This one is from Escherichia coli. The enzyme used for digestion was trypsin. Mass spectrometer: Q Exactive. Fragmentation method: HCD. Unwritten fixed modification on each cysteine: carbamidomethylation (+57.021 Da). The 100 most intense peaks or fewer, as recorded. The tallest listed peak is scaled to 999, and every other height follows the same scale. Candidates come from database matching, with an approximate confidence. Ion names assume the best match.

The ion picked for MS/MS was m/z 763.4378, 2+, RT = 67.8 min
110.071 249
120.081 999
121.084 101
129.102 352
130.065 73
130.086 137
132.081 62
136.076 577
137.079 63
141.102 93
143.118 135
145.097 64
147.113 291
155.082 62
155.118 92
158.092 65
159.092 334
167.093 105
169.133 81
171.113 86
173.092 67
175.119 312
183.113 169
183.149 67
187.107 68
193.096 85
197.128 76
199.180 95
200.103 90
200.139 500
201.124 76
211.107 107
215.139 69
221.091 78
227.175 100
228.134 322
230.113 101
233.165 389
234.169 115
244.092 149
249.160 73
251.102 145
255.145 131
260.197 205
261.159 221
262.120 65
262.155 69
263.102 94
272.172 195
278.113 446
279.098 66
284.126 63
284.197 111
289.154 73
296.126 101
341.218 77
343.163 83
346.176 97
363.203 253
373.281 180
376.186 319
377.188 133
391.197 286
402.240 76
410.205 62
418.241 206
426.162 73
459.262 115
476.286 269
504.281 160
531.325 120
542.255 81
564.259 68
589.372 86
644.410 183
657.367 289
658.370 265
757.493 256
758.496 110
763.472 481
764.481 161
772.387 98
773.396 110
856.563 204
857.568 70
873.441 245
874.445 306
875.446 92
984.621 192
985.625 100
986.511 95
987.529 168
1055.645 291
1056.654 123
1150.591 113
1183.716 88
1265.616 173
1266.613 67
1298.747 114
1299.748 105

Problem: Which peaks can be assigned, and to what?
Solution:
a2 200.139
b2 228.134
y1 175.119
y7 757.493
y4 418.241
y8 856.563
y9 984.621
y6 644.410
y5 531.325
y12 1298.747
int(LLG) 284.197
y7 M+1 758.496
b2-NH3 211.107
y12 M+1 1299.748
y9 M+1 985.625
y11 1183.716
b3 343.163
b5 542.255
int(QVI) 341.218
y8 M+1 857.568
y1-NH3 158.092

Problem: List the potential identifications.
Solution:
  NLDQAQVILLGVSR (confident)

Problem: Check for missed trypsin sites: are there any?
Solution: It has none.